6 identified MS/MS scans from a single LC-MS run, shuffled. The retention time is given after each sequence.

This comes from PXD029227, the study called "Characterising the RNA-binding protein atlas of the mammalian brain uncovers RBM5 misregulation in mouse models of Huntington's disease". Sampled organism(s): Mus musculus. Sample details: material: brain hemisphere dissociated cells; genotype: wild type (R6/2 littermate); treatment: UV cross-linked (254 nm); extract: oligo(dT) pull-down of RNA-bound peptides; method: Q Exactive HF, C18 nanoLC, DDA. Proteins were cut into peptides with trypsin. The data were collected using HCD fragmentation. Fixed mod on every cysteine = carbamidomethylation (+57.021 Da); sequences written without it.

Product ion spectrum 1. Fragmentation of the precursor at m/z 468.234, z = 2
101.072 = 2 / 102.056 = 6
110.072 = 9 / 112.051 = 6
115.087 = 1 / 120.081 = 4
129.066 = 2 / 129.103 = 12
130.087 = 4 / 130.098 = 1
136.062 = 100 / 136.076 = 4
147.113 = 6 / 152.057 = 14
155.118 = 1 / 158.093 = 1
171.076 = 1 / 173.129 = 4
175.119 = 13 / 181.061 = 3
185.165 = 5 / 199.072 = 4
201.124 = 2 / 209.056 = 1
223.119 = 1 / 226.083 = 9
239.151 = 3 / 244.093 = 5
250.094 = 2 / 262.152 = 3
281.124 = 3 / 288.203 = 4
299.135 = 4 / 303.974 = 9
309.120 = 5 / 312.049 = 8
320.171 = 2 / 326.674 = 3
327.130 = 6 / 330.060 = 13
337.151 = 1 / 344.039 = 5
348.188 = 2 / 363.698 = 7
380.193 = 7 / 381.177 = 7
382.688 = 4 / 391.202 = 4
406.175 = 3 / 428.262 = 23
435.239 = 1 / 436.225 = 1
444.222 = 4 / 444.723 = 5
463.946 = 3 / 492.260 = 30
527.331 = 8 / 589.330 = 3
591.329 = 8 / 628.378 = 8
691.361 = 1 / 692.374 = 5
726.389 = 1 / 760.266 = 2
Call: ENTVGM[Oxidation]LR - almost certain
Fragment matches:
175.119 → y1
288.203 → y2
435.239 → y3
492.260 → y4
591.329 → y5
692.374 → y6
244.093 → b2
158.093 → y1-NH3
428.262 → y4-CH4SO
527.331 → y5-CH4SO
628.378 → y6-CH4SO
226.083 → b2-H2O
327.130 → b3-H2O
102.056 → a1
Elution time: 20.5 minutes

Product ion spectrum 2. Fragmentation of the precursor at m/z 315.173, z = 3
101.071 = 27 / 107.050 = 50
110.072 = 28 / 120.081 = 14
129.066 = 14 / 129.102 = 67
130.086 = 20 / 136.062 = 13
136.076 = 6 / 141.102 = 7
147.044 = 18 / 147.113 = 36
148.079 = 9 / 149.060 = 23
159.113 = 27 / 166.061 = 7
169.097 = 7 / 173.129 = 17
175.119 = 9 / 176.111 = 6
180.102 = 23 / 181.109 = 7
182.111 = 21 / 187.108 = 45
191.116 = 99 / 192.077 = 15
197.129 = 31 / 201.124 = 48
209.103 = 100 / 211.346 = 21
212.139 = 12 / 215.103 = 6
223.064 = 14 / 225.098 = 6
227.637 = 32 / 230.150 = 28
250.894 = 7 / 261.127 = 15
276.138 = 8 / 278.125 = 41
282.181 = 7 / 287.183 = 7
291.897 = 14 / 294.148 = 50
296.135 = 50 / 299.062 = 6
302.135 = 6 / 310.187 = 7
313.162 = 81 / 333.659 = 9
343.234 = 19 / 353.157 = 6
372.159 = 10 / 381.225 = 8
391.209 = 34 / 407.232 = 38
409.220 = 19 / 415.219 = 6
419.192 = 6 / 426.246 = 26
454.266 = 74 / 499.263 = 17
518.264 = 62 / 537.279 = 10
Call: AHSIQIM[Oxidation]K - almost certain
Fragment matches:
147.113 → y1
294.148 → y2
407.232 → y3
209.103 → b2
296.135 → b3
409.220 → b4
537.279 → b5
129.102 → y1-H2O
130.086 → y1-NH3
230.150 → y2-CH4SO
276.138 → y2-H2O
343.234 → y3-CH4SO
518.264 → y4-NH3
278.125 → b3-H2O
391.209 → b4-H2O
181.109 → a2
381.225 → a4
101.071 → Imm-Q
110.072 → Imm-H
Elution time: 15.8 minutes

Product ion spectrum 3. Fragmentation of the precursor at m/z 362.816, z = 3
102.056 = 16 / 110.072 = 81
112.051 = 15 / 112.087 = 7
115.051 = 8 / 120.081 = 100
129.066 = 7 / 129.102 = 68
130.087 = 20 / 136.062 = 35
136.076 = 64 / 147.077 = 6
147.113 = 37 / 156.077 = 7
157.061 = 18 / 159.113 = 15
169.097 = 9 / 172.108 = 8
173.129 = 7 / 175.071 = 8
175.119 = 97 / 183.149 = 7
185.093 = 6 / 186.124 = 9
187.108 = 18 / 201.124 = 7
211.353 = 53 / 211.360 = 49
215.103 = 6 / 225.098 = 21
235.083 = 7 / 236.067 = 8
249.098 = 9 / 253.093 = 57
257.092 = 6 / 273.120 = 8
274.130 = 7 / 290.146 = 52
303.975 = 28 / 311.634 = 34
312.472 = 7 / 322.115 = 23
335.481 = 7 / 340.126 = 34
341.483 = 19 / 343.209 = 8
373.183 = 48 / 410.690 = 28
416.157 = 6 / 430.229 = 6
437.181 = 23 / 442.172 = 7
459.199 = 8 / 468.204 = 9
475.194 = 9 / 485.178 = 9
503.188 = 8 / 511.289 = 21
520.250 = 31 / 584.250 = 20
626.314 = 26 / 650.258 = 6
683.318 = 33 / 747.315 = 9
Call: SDHYFM[Oxidation]DR - almost certain
Fragment matches:
175.119 → y1
290.146 → y2
437.181 → y3
584.250 → y4
747.315 → y5
340.126 → b3
503.188 → b4
650.258 → b5
273.120 → y2-NH3
373.183 → y3-CH4SO
520.250 → y4-CH4SO
683.318 → y5-CH4SO
322.115 → b3-H2O
485.178 → b4-H2O
175.071 → a2
475.194 → a4
341.483 → p-CH4SO^3+
416.157 → int(DHY)
110.072 → Imm-H
112.087 → Imm-R-NH3
120.081 → Imm-F
136.076 → Imm-Y
Elution time: 20.1 minutes

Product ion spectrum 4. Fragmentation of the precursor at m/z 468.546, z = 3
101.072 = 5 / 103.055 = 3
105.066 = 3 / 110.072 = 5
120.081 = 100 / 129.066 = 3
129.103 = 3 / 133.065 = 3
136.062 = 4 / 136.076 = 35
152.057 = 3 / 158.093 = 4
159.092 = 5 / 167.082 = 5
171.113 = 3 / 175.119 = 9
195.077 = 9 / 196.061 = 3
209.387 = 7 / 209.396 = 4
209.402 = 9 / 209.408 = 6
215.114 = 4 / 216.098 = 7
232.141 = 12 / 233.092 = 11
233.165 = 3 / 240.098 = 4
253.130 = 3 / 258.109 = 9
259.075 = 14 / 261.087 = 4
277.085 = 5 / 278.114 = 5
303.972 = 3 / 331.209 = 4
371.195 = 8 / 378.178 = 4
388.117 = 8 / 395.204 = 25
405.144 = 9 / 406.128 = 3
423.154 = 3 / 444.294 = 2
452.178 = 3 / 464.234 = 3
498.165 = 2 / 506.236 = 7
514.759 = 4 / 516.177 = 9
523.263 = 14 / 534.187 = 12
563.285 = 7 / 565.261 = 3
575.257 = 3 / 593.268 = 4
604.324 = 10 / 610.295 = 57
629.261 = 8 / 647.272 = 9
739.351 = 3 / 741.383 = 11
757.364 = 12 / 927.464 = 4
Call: EM[Oxidation]EQLFSQYGR - almost certain
Fragment matches:
175.119 → y1
232.141 → y2
395.204 → y3
523.263 → y4
610.295 → y5
757.364 → y6
277.085 → b2
406.128 → b3
534.187 → b4
647.272 → b5
158.093 → y1-NH3
215.114 → y2-NH3
378.178 → y3-NH3
506.236 → y4-NH3
593.268 → y5-NH3
739.351 → y6-H2O
259.075 → b2-H2O
388.117 → b3-H2O
516.177 → b4-H2O
629.261 → b5-H2O
216.098 → int(SQ)
240.098 → int(EQ-H2O)
258.109 → int(EQ)
371.195 → int(EQL)
405.144 → int(M[Oxidation]EQ)
101.072 → Imm-Q
120.081 → Imm-F
136.076 → Imm-Y
Likely interfering peptide: YNPTWHCIVGR (3+, m/z 468.23): b2 278.114, y3 331.209, y4 444.294, y5 604.324, y6 741.383, y7 927.464
Elution time: 44.2 minutes

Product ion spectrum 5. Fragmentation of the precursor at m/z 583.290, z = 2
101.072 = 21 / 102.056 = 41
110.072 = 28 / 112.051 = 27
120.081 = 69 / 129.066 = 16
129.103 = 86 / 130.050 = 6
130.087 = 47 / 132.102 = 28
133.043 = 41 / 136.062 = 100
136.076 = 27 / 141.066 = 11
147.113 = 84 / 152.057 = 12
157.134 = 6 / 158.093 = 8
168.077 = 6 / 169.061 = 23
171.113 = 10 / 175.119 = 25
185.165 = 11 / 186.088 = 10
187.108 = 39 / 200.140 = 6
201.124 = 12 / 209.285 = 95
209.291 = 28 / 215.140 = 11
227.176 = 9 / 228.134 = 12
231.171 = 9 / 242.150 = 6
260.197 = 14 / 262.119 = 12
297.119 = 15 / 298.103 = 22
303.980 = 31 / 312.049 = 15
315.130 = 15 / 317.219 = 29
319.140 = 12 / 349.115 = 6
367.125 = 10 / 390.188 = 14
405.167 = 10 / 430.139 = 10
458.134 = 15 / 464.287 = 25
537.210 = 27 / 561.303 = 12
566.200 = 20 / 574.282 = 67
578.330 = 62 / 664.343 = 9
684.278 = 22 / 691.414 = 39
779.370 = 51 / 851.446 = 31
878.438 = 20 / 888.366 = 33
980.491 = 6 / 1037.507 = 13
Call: QGECLNFGIK - almost certain
Fragment matches:
147.113 → y1
260.197 → y2
317.219 → y3
464.287 → y4
578.330 → y5
691.414 → y6
851.446 → y7
980.491 → y8
1037.507 → y9
186.088 → b2
315.130 → b3
129.103 → y1-H2O
130.087 → y1-NH3
561.303 → y5-NH3
168.077 → b2-H2O
169.061 → b2-NH3
297.119 → b3-H2O
298.103 → b3-NH3
458.134 → b4-NH3
684.278 → b6-H2O
888.366 → b8-H2O
101.072 → a1
158.093 → a2
574.282 → p-H2O^2+
171.113 → int(GI)
200.140 → int(LN-CO)
228.134 → int(LN)
262.119 → int(NF)
319.140 → int(NFG)
102.056 → Imm-E
120.081 → Imm-F
133.043 → Imm-C(cam)
Elution time: 47.5 minutes

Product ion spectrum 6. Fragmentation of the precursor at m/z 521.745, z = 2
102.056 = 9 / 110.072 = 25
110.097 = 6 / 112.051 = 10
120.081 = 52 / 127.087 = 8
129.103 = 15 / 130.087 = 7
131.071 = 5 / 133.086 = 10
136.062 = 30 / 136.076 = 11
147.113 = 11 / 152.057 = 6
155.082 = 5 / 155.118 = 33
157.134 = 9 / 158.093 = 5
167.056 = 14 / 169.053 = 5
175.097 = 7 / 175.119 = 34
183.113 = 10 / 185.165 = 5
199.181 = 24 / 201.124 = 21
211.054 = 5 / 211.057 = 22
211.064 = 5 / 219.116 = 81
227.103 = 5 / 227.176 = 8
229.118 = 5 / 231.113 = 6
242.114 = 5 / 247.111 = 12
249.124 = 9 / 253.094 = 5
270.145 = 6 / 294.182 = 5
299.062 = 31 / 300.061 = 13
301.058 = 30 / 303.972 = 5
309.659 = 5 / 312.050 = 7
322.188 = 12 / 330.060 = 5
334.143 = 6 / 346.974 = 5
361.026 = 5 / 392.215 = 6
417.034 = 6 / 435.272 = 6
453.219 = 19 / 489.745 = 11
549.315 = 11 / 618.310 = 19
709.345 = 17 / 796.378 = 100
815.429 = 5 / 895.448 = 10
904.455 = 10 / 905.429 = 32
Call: M[Oxidation]VSCNIFR - almost certain
Fragment matches:
175.119 → y1
322.188 → y2
435.272 → y3
549.315 → y4
709.345 → y5
796.378 → y6
895.448 → y7
247.111 → b2
334.143 → b3
158.093 → y1-NH3
183.113 → b2-CH4SO
270.145 → b3-CH4SO
219.116 → a2
489.745 → p-CH4SO^2+
120.081 → Imm-F
Elution time: 36.9 minutes